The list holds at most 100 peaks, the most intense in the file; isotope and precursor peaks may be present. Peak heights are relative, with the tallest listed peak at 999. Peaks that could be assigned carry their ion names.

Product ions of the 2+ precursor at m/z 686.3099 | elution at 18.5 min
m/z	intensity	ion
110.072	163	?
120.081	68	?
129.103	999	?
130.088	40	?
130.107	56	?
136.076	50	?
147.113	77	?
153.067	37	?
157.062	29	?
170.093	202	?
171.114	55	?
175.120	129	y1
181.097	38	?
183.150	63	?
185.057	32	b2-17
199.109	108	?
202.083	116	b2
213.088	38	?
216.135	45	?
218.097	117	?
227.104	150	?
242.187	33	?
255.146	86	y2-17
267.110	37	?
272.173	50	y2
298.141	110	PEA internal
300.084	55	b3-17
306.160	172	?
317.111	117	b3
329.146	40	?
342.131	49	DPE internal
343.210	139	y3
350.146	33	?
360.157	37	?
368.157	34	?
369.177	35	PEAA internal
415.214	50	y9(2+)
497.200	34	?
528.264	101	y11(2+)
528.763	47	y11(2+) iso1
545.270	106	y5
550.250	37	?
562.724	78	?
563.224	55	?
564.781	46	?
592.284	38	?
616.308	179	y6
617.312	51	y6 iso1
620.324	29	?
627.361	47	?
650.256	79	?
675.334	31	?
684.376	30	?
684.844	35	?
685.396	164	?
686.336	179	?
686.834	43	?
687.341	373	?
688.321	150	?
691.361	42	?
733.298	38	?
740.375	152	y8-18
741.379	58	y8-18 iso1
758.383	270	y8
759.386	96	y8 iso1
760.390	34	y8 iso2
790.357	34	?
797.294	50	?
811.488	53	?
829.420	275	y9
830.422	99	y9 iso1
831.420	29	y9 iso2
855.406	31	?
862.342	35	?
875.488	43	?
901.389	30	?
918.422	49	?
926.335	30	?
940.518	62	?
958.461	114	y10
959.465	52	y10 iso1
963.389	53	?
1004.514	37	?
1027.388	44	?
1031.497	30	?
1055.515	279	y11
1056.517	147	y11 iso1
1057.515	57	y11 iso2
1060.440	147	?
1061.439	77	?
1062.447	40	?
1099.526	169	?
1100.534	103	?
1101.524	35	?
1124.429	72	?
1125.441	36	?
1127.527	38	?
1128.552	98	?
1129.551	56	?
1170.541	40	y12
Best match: SNDPEAAAASDAPR, probability 99%
Elemental formula: C54H86N18O24; Monoisotopic mass: 1370.6062 Da; Share of listed intensity explained: 36%; Bond coverage: 10 of 13; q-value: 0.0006

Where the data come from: The peptides come from proteins digested with trypsin. Frag. method: HCD.